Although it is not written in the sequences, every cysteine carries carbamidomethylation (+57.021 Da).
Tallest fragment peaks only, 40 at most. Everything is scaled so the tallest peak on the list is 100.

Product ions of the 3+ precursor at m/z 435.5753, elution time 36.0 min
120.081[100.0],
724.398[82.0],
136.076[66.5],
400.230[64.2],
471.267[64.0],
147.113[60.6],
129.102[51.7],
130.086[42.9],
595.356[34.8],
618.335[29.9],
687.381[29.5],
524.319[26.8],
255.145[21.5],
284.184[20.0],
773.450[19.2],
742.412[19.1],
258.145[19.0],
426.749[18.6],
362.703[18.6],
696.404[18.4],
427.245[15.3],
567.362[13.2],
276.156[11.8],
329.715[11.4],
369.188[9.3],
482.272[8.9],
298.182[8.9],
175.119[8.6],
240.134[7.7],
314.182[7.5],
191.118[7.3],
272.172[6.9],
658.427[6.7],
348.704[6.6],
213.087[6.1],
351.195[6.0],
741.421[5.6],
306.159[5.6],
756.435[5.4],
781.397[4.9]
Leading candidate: NKAPLYFAGAPR
Confidence: 99%
Calculated mass: 1303.7037 Da
Precursor error: +0.3 ppm
Bonds covered: 7 of 11
Observed mass: 1303.704 Da
Stretches of unproven order: N1-A3, P4-L5, G9-A10
Annotated peaks:
120.081[100.0] <imm(F)>,
724.398[82.0] <none>,
136.076[66.5] <imm(Y)>,
400.230[64.2] <y4>,
471.267[64.0] <y5>,
147.113[60.6] <none>,
129.102[51.7] <none>,
130.086[42.9] <none>,
595.356[34.8] <none>,
618.335[29.9] <y6>,
687.381[29.5] <b6>,
524.319[26.8] <b5>,
255.145[21.5] <y2-NH3>,
284.184[20.0] <none>,
773.450[19.2] <none>,
742.412[19.1] <none>,
258.145[19.0] <none>,
426.749[18.6] <none>,
362.703[18.6] <none>,
696.404[18.4] <none>,
427.245[15.3] <none>,
567.362[13.2] <none>,
276.156[11.8] <none>,
329.715[11.4] <none>,
369.188[9.3] <none>,
482.272[8.9] <none>,
298.182[8.9] <none>,
175.119[8.6] <y1>,
240.134[7.7] <none>,
314.182[7.5] <b3>,
191.118[7.3] <none>,
272.172[6.9] <y2>,
658.427[6.7] <none>,
348.704[6.6] <none>,
213.087[6.1] <none>,
351.195[6.0] <none>,
741.421[5.6] <none>,
306.159[5.6] <none>,
756.435[5.4] <none>,
781.397[4.9] <y7>

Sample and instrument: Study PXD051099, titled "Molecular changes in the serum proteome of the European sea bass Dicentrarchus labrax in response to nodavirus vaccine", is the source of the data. Origin (species): Dicentrarchus labrax. Sample conditions: material: blood serum. Proteolytic enzyme: trypsin. For these measurements the instrument was Orbitrap Exploris 480.